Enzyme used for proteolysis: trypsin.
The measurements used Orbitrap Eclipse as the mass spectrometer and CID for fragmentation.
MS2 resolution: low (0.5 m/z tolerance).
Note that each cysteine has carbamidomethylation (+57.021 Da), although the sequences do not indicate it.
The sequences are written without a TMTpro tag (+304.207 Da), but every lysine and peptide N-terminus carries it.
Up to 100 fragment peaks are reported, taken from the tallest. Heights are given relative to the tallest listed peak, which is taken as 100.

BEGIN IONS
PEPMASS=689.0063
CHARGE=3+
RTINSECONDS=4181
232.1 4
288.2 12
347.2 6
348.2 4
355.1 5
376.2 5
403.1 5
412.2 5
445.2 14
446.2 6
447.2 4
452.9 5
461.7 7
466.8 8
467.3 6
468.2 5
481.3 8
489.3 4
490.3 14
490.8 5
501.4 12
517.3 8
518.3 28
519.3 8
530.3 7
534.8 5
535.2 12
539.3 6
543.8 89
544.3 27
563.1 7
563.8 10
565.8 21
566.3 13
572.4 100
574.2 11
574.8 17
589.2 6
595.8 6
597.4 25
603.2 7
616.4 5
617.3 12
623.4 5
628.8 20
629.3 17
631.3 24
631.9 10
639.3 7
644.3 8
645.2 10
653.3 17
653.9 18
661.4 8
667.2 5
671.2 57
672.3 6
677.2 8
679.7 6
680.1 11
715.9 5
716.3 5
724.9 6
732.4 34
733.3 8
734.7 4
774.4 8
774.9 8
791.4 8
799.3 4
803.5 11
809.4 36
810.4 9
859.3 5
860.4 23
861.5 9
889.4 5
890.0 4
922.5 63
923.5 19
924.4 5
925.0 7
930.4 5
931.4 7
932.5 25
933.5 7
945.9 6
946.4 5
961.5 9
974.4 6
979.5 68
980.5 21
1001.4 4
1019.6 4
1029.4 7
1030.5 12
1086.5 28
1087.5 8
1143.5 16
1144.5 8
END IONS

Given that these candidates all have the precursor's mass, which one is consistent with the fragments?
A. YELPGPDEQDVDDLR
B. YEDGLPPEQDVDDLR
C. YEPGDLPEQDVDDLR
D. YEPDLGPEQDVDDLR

Option D, YEPDLGPEQDVDDLR. Tally of matched b and y ions: 12 for A, 14 for B, 13 for C and 18 for D.

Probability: 99%
Marked peaks: 288.2 = y2 | 518.3 = y4 | 519.3 = y4 13C | 543.8 = y9^2 | 572.4 = y10^2 | 597.4 = b2 | 617.3 = y5 | 628.8 = y11^2 | 724.9 = b10^2 | 732.4 = y6 | 733.3 = y6 13C | 774.4 = b11^2 | 791.4 = b4-18 | 809.4 = b4 | 810.4 = b4 13C | 860.4 = y7 | 861.5 = y7 13C | 889.4 = b13^2 | 922.5 = b5 | 923.5 = b5 13C | 945.9 = b14^2 | 961.5 = b6-18 | 979.5 = b6 | 980.5 = b6 13C | 1086.5 = y9 | 1087.5 = y9 13C | 1143.5 = y10 | 1144.5 = y10 13C